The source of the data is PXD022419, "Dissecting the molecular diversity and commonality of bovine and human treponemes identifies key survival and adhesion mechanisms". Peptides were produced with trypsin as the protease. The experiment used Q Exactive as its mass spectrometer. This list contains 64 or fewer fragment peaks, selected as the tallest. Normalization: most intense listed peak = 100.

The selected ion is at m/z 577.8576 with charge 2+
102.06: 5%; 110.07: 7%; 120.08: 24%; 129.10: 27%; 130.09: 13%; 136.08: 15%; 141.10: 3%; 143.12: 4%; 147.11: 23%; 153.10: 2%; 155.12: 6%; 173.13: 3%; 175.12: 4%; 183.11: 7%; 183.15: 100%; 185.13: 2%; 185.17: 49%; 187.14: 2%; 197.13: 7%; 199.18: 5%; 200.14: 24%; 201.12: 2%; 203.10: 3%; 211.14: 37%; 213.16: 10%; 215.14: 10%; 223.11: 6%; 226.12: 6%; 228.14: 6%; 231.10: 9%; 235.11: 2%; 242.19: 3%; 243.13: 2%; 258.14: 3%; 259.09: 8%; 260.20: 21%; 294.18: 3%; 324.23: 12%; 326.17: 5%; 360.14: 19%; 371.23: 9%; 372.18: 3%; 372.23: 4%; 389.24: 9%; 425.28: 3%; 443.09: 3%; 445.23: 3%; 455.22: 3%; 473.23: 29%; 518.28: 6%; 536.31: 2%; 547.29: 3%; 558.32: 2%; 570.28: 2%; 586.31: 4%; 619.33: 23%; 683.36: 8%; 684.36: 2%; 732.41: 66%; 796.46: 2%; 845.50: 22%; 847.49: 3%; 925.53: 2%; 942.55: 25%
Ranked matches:
* VLPILTEEIK (99%)
Calculated mass: 1153.6958 Da; Mass error: +4.2 ppm; Cleavages seen: 8 of 9
Peak labels:
147.11,y1
260.20,y2
389.24,y3
518.28,y4
619.33,y5
732.41,y6
845.50,y7
942.55,y8
213.16,b2
129.10,y1-H2O
130.09,y1-NH3
242.19,y2-H2O
371.23,y3-H2O
925.53,y8-NH3
185.17,a2
324.23,int. LPI
360.14,int. TEE
372.18,int. EEI
425.28,int. PILT
473.23,int. LTEE
683.36,int. PILTEE
102.06,immonium E